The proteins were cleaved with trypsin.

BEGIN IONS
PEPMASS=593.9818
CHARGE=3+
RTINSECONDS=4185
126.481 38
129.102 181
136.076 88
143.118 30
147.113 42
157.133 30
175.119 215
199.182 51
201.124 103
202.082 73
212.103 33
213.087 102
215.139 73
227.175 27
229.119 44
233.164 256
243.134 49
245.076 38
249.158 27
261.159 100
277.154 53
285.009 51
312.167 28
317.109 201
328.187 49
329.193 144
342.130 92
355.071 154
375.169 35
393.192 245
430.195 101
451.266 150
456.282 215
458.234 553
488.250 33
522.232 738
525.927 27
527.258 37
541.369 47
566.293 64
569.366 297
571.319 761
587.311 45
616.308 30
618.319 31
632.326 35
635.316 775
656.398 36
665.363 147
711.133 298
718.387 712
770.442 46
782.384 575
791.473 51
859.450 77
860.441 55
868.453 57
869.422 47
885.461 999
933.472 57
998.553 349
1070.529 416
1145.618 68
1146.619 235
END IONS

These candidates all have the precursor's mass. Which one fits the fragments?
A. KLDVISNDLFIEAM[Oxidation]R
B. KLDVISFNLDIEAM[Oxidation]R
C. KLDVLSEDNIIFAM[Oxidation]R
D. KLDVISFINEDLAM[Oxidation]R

The peptide is KLDVISNDLFIEAM[Oxidation]R (A). Ion matches (b and y): 12 for A, 8 for B, 5 for C and 5 for D.

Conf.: 99%
Peak annotations: 175.119 -> y1 | 393.192 -> y3 | 522.232 -> y4 | 635.316 -> y5 | 782.384 -> y6 | 456.282 -> b4 | 569.366 -> b5 | 656.398 -> b6 | 770.442 -> b7 | 885.461 -> b8 | 998.553 -> b9 | 1145.618 -> b10 | 329.193 -> y3-CH4SO | 458.234 -> y4-CH4SO | 571.319 -> y5-CH4SO | 718.387 -> y6-CH4SO | 541.369 -> a5 | 201.124 -> internal IS | 202.082 -> internal SN | 215.139 -> internal IE-CO | 229.119 -> internal LD | 233.164 -> internal LF-CO | 243.134 -> internal IE | 261.159 -> internal LF | 317.109 -> internal SND | 328.187 -> internal LDV | 430.195 -> internal ISND
Probable co-eluting peptide: MKDIVPDEFLLPNGHVDYLR, charge 4, m/z 593.56; its peaks: 375.169 -> b3 | 451.266 -> y3 | 488.250 -> b4 | 566.293 -> y4 | 665.363 -> y5